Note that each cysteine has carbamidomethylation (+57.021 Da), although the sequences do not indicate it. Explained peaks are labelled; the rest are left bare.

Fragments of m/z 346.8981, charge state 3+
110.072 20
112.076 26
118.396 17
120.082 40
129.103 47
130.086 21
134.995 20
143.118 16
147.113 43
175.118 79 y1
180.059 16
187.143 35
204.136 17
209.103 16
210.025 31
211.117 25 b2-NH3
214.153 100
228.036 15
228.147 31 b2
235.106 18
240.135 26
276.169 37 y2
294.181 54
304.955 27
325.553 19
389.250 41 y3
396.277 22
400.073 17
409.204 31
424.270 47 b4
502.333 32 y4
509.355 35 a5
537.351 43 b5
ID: ARPVLILTR (firm, 99%)
Modifications: none
Precursor error: +1.5 ppm
Explained intensity: 35%
Bonds covered: 6 of 8
Protein match: Endoribonuclease MazF3 (mazF3, P9WIH9)
Location: 12-20
Observed mass: 1037.672 Da

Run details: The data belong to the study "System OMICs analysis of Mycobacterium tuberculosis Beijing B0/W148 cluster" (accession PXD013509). Organism(s): Mycobacterium tuberculosis. Conditions of this sample: material: cells; medium: Middlebrook 7H9 with OADC; extract: whole-cell lysate, in-gel trypsin digest. Enzyme used for proteolysis: trypsin. Instrument | Q Exactive.